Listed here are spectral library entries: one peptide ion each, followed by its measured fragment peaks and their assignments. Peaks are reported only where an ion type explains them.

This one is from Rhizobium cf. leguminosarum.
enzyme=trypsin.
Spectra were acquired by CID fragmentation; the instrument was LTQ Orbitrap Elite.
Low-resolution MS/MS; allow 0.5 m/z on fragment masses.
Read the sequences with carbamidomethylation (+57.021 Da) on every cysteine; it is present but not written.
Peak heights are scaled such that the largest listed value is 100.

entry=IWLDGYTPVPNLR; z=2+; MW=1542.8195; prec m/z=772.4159
mass/charge RelativeIntensity ion
299.99 18 b2
413.17 9 b3
499.17 84 y4
528.17 12 b4
695.35 100 y6
696.29 16 y6 iso1
715.86 9 y12 2+
720.27 11 a6
748.28 20 b6
763.28 46 prec-H2O 2+
796.38 60 y7
797.42 13 y7 iso1
831.36 23 b7-H2O
849.28 36 b7
850.31 9 b7 iso1
959.43 9 y8
1016.39 33 y9
1027.47 19 b9-H2O
1028.46 9 b9-H2O iso1
1045.45 36 b9
1131.52 35 y10
1244.68 32 y11
1245.58 13 y11 iso1
END
Posterior probability: 99%

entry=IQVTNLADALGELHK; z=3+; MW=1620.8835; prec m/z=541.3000
mass/charge RelativeIntensity ion
241.94 12 b2
341.10 2 b3
376.01 10 y7-NH3 2+
583.21 6 y5
590.76 3 y11 2+
641.77 12 y12 2+
681.78 3 y13-H2O 2+
690.84 100 y13 2+
696.38 5 y6
746.34 11 y14-NH3 2+ or y14-H2O 2+
754.94 9 y14 2+
882.45 2 y8
926.49 2 b9
953.50 1 y9
END
Posterior probability: 99%

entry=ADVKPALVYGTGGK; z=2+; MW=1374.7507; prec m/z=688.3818
mass/charge RelativeIntensity ion
396.02 2 b4-H2O
419.02 3 y5
481.68 5 y10 2+
511.17 1 b5
545.76 13 y11 2+
595.27 43 y12 2+
679.28 6 prec-H2O 2+
681.27 4 y7
865.36 3 y9
866.38 1 y9 iso1
944.39 3 y10-H2O
945.52 2 y10-H2O iso1
962.44 100 y10
963.38 48 y10 iso1
1090.55 3 y11
1091.49 1 y11 iso1
END
Posterior probability: 99%